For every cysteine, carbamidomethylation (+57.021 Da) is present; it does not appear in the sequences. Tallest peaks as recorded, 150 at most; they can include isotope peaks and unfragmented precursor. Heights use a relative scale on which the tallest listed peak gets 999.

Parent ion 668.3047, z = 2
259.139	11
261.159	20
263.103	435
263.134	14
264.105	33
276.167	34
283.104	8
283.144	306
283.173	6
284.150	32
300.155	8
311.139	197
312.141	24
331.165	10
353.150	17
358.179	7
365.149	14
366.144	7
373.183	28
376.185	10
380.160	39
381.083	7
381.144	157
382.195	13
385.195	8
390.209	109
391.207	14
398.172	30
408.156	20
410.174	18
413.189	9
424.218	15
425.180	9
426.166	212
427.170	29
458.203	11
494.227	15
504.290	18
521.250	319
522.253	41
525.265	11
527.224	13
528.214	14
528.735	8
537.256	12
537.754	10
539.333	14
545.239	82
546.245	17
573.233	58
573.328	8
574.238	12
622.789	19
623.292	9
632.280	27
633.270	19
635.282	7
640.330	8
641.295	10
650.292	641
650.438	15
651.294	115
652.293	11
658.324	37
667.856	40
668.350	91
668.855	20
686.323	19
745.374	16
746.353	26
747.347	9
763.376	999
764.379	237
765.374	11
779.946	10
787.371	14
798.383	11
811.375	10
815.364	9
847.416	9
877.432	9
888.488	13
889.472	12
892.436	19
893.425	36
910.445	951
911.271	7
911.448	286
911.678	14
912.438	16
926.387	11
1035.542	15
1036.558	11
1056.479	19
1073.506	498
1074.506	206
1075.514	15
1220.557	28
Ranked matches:
  N(deam)FYFLEMNTR | 98%
Mods: deamidation on N1
Calculated mass: 1334.5965 Da
Mass error: -1.3 ppm
Bonds covered: 7 of 9
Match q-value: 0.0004
Protein's organism: Myxococcus xanthus
Measured neutral mass: 1334.595 Da
Assignments: 259.139: y(2)-NH3, 261.159: FL internal, 263.103: b(2), 264.105: b(2) 13C, 276.167: y(2), 283.144: FY-CO internal, 284.150: FY-CO internal 13C, 311.139: FY internal, 312.141: FY internal 13C, 373.183: y(3)-NH3, 382.195: y(6)^2, 390.209: y(3), 398.172: a(3), 408.156: b(3)-H2O, 426.166: b(3), 427.170: b(3) 13C, 521.250: y(4), 522.253: y(4) 13C, 537.256: y(8)^2, 537.754: y(8)^2 13C, 545.239: a(4), 546.245: a(4) 13C, 573.233: b(4), 574.238: b(4) 13C, 632.280: y(5)-H2O, 633.270: y(5)-NH3, 650.292: y(5), 651.294: y(5) 13C, 652.293: y(5) 13C2, 658.324: a(5), 686.323: b(5), 746.353: y(6)-NH3, 763.376: y(6), 764.379: y(6) 13C, 787.371: a(6), 815.364: b(6), 892.436: y(7)-H2O, 893.425: y(7)-NH3, 910.445: y(7), 911.448: y(7) 13C, 1056.479: y(8)-NH3, 1073.506: y(8), 1074.506: y(8) 13C, 1075.514: y(8) 13C2

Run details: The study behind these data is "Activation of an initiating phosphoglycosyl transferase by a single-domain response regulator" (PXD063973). organism=Myxococcus xanthus DK 1622. Sample details: strain: DK1622 background; material: cells. The protein sample was treated with trypsin for digestion. Fragmentation by HCD; spectra measured on Orbitrap Exploris 480.